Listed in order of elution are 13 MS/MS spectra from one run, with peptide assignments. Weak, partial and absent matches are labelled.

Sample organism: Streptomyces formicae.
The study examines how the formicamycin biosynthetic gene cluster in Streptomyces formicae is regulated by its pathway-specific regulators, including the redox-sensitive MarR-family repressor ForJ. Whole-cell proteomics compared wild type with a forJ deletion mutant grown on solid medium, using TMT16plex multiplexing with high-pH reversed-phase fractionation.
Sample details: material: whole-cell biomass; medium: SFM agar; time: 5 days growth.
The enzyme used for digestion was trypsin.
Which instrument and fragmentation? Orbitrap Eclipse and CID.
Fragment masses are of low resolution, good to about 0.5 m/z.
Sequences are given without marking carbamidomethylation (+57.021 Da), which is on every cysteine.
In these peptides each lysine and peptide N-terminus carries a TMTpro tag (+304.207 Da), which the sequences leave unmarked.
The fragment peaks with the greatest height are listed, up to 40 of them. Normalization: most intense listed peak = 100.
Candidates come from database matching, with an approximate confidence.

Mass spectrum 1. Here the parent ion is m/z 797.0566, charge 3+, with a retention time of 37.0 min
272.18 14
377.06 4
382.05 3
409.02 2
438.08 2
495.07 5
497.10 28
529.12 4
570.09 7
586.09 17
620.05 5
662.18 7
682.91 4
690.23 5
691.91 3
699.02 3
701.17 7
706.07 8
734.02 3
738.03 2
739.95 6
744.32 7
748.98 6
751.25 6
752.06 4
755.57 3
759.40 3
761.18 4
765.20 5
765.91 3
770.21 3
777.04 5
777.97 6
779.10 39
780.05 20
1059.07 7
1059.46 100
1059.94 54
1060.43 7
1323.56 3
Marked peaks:
- 272.18: y2 +PR
- 1059.46: b18^2+
Top hit: SSGNPTAESSAPTPEERDPR (0.60)

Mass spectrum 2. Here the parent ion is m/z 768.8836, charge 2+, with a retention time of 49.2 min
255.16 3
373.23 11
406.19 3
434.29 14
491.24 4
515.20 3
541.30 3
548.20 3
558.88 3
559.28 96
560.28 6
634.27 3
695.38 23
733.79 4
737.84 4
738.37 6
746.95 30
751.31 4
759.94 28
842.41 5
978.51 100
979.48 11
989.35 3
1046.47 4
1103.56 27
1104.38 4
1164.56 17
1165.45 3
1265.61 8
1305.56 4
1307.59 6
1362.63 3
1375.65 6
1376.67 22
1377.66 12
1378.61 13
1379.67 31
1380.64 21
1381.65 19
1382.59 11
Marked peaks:
- 373.23: y3 +TPR
- 559.28: y5 +GE
- 842.41: y8 +APD
- 989.35: y9 +F
- 1046.47: y10 +G
- 1103.56: y11 +G
- 434.29: b1 +E
- 491.24: b2 +G
- 548.20: b3 +G
- 695.38: b4 +F
- 978.51: b7 +APD
- 1164.56: b9 +GE
- 1265.61: b10 +T
- 1362.63: b11 +P
- 255.16: y2-NH3
- 541.30: y5-H2O
- 406.19: a1
- 738.37: a5
- 759.94: precursor-H2O^2+
- 560.28: y5 13C
- 979.48: b7 13C
- 1104.38: y11 13C
- 1165.45: b9 13C
Top hit: EGGFAPDGETPR (0.99)

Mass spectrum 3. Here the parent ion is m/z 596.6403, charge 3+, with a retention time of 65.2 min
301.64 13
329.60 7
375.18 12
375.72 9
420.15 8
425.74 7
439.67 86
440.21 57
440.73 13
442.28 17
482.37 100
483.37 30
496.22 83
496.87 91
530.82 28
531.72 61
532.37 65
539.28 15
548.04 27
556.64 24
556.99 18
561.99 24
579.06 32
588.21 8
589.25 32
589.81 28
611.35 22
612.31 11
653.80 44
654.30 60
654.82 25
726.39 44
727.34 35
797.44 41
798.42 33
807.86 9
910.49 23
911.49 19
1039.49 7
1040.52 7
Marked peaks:
- 482.37: y4
- 611.35: y5 +E
- 726.39: y6 +D
- 797.44: y7 +A
- 910.49: y8 +L
- 1039.49: y9 +E
- 442.28: b1 +H
- 301.64: b2^2+ +C
- 375.18: b3^2+ +F
- 439.67: b4^2+ +E
- 496.22: b5^2+ +L
- 531.72: b6^2+ +A
- 589.25: b7^2+ +D
- 654.30: b8^2+ +E
- 807.86: b11^2+ +PPL
- 483.37: y4 13C
- 612.31: y5 13C
Top hit: HCFELADEPPLR (0.99)

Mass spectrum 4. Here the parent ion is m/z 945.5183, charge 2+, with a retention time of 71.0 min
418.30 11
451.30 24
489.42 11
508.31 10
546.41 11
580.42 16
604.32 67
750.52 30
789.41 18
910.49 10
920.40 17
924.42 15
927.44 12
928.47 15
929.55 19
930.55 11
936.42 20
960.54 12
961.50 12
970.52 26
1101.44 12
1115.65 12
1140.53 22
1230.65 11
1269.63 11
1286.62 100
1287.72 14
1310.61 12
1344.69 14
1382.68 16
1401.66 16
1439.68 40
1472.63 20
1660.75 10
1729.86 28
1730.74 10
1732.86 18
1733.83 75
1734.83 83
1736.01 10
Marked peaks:
- 451.30: y1 +K
- 580.42: y2 +E
- 750.52: y4 +GL
- 970.52: y6 +GY
- 1101.44: y7 +M
- 1286.62: y9 +GQ
- 1401.66: y10 +D
- 1472.63: y11 +A
- 418.30: b1 +L
- 489.42: b2 +A
- 604.32: b3 +D
- 789.41: b5 +GQ
- 920.40: b6 +M
- 1140.53: b8 +GY
- 1310.61: b10 +GL
- 1439.68: b11 +E
- 1269.63: y9-NH3
- 960.54: b7-NH3
- 936.42: precursor-H2O^2+
- 1287.72: y9 13C
Top hit: LADGQMGYGLEK (0.99)

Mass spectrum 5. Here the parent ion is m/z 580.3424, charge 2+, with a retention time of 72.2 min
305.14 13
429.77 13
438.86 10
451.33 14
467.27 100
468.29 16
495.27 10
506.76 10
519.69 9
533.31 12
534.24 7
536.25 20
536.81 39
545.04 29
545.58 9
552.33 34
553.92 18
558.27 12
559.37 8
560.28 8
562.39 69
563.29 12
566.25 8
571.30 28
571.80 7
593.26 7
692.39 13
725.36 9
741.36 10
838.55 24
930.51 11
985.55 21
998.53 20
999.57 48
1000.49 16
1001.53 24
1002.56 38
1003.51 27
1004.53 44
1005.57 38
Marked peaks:
- 536.25: y4
- 593.26: y5 +G
- 692.39: y6 +V
- 468.29: b1 +Y
- 725.36: b4 +VGT
- 838.55: b5 +I
- 985.55: b6 +F
- 305.14: y2-NH3
- 571.30: precursor-H2O^2+
Top hit: YVGTIFR (0.90)

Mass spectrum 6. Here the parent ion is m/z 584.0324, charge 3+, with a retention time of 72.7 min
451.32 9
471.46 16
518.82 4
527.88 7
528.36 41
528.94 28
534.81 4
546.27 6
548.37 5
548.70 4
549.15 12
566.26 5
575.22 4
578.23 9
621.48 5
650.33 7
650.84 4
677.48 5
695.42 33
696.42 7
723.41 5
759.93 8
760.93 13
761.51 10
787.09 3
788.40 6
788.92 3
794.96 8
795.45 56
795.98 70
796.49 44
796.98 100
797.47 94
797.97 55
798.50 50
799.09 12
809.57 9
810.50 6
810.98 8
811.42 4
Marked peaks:
- 451.32: y1 +K
- 695.42: y3 +PF
- 809.57: y4 +N
- 621.48: y5^2+ +K
- 471.46: b3^2+ +GFK
- 528.36: b4^2+ +N
- 677.48: y3-H2O
- 578.23: precursor-H2O^3+
- 696.42: y3 13C
- 810.50: y4 13C
Top hit: GFKNPFK (0.90)

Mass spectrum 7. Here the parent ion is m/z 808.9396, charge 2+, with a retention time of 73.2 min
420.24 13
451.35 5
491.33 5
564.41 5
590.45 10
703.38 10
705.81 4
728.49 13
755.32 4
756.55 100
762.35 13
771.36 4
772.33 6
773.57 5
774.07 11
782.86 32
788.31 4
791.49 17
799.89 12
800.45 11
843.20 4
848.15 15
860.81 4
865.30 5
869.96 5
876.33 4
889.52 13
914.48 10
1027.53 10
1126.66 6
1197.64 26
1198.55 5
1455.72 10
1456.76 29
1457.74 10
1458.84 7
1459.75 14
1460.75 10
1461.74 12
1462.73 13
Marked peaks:
- 728.49: y6
- 914.48: y8 +GE
- 1027.53: y9 +L
- 1126.66: y10 +V
- 1197.64: y11 +A
- 420.24: b1 +D
- 491.33: b2 +A
- 590.45: b3 +V
- 703.38: b4 +L
- 889.52: b6 +GE
- 799.89: precursor-H2O^2+
- 1198.55: y11 13C
Top hit: DAVLGEWNGPVR (0.90)

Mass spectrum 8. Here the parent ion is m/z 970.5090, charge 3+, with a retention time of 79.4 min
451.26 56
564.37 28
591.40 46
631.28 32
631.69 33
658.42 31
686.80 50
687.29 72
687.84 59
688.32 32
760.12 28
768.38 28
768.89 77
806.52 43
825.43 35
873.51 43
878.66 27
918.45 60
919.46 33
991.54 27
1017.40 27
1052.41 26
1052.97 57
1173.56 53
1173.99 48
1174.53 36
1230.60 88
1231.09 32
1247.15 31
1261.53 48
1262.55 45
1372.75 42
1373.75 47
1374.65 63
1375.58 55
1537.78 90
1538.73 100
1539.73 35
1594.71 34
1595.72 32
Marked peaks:
- 451.26: y1 +K
- 564.37: y2 +L
- 806.52: y4 +NQ
- 991.54: y6 +NA
- 658.42: y9^2+ +PLN
- 1372.75: y10 +G
- 686.80: y10^2+
- 768.89: y11^2+ +Y
- 825.43: y12^2+ +L
- 591.40: b3 +TGQ
- 918.45: b6 +PDD
- 1261.53: b9 +EDV
- 1374.65: b10 +L
- 687.84: b10^2+
- 1537.78: b11 +Y
- 1594.71: b12 +G
- 1017.40: b16^2+
- 1052.97: b17^2+ +A
- 1173.56: b19^2+ +NQ
- 1230.60: b20^2+ +L
- 760.12: y11-NH3^2+ or b11-H2O^2+
- 919.46: b6 13C
- 1262.55: b9 13C
- 1375.58: b10 13C
- 1538.73: b11 13C
- 1595.72: b12 13C
Top hit: TGQPDDEDVLYGPLNNANQLK (0.99)

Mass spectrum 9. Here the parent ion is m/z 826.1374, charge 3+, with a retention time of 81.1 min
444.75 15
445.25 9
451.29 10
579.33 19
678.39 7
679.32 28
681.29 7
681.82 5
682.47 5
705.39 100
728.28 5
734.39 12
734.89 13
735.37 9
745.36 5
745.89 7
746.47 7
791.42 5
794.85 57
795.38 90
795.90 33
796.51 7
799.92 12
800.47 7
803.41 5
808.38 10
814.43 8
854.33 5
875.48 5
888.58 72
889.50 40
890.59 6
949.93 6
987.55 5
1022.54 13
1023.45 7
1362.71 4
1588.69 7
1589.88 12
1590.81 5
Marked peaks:
- 451.29: y1 +K
- 579.33: y2 +Q
- 678.39: y3 +V
- 791.42: y4 +I
- 888.58: y5 +P
- 444.75: y5^2+
- 987.55: y6 +V
- 679.32: y9^2+ +LEQ
- 746.47: b5
- 875.48: b6 +E
- 1022.54: b7 +M(ox)
- 681.29: b10^2+ +PLE
- 745.36: b11^2+ +Q
- 1588.69: b12 +V
- 795.38: b12^2+
- 889.50: y5 13C
- 1023.45: b7 13C
Top hit: GDLGVEM(ox)PLEQVPIVQK (0.99)

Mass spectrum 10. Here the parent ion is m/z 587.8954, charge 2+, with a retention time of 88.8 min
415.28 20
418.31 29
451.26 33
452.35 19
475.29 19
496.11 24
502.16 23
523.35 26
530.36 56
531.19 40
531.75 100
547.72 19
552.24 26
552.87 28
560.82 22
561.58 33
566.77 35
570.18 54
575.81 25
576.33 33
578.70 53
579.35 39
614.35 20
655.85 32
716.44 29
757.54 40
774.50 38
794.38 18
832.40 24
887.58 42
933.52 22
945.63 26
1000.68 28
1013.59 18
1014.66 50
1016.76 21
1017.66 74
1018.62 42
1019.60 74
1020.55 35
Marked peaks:
- 757.54: y7
- 418.31: b1 +I
- 475.29: b2 +G
- 774.50: b5 +SLV
- 887.58: b6 +L
- 1000.68: b7 +L
- 578.70: precursor-H2O^2+
Top hit: IGSLVLLR (0.95)

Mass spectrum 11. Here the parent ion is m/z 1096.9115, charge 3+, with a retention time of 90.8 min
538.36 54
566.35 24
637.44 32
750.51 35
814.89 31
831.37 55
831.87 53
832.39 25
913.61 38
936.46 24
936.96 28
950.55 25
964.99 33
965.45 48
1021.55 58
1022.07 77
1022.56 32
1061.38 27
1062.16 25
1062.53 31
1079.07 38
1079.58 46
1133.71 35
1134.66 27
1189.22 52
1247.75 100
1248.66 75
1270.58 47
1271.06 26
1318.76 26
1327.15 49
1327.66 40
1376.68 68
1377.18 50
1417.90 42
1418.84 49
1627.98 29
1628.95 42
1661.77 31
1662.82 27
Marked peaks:
- 538.36: y2 +SK
- 637.44: y3 +V
- 750.51: y4 +L
- 913.61: y5 +Y
- 1133.71: y7 +GY
- 1247.75: y8 +N
- 1417.90: y10 +GI
- 1627.98: y12 +PL
- 814.89: y12^2+
- 1079.58: y16^2+
- 566.35: b8^2+
- 1418.84: b10 +WT
- 1661.77: b12 +EN
- 831.37: b12^2+
- 936.96: b14^2+ +PL
- 965.45: b15^2+ +G
- 1021.55: b16^2+ +I
- 1270.58: b20^2+
- 1327.15: b21^2+ +L
- 1376.68: b22^2+ +V
- 1134.66: y7 13C
- 1248.66: y8 13C
- 1662.82: b12 13C
Top hit: APEGHTYAWTENPLGINGYYLVSK (0.90)

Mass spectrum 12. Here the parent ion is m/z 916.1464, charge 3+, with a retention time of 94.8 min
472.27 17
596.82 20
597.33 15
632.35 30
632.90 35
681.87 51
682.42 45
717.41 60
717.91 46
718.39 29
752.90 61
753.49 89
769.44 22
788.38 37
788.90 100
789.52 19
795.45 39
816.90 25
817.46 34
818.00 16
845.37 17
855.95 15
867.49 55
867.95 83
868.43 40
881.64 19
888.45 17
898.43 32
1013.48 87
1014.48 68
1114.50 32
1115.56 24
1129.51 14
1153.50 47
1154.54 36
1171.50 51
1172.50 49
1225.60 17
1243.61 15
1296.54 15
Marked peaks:
- 472.27: y4
- 845.37: y7 +EDE
- 1013.48: y9 +PA
- 1114.50: y10 +T
- 1171.50: y11 +G
- 596.82: b9^2+
- 632.35: b10^2+ +A
- 717.41: b12^2+ +VA
- 752.90: b13^2+ +A
- 788.90: b14^2+ +A
- 816.90: b15^2+ +G
- 867.95: b16^2+ +T
- 1243.61: b23^2+
- 1225.60: y12-NH3
- 1296.54: y13-NH3
- 1129.51: b21-H2O^2+ or b21-NH3^2+
- 1014.48: y9 13C
- 1115.56: y10 13C
Top hit: EMLATLTGAAVAAAGTPAEDEPISR (0.60)

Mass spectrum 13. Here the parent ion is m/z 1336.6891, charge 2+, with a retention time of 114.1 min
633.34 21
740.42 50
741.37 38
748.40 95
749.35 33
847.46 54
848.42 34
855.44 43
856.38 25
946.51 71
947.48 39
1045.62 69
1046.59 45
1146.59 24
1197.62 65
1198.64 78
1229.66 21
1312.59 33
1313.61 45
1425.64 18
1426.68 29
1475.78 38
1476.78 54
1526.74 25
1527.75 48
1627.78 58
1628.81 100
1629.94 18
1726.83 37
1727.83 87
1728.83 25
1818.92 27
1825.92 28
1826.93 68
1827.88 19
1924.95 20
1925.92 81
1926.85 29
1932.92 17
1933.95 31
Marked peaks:
- 740.42: y6
- 855.44: y7 +D
- 1197.62: y10 +NLD
- 1312.59: y11 +D
- 1425.64: y12 +I
- 1526.74: y13 +T
- 1627.78: y14 +T
- 1726.83: y15 +V
- 1825.92: y16 +V
- 1924.95: y17 +V
- 633.34: b4
- 748.40: b5 +D
- 847.46: b6 +V
- 946.51: b7 +V
- 1045.62: b8 +V
- 1146.59: b9 +T
- 1475.78: b12 +TID
- 1932.92: b16
- 1229.66: b10-H2O
- 749.35: b5 13C
- 848.42: b6 13C
- 856.38: y7 13C
- 947.48: b7 13C
- 1046.59: b8 13C
Top hit: DAAADVVVTTIDNLDDASIFFR (0.99)